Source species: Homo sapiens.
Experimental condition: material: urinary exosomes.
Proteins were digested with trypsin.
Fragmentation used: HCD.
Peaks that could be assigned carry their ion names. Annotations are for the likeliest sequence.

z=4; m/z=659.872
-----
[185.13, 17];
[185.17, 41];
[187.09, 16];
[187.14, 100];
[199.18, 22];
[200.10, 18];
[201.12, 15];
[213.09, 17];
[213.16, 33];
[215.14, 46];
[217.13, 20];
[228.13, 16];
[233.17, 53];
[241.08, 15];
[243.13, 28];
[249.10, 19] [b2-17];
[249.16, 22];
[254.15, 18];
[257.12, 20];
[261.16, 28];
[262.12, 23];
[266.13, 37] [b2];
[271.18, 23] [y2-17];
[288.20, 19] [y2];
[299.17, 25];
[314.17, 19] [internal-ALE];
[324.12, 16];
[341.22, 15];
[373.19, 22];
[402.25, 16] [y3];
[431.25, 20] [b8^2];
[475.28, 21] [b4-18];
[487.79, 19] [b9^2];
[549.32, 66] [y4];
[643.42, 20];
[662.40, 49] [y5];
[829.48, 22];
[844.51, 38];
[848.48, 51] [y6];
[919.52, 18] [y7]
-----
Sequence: HQKVPTAVLLSALEETAWLFNLR - 0.90
Monoisotopic mass: 2635.4486 Da | Matched intensity: 34% | Bonds covered: 9 of 22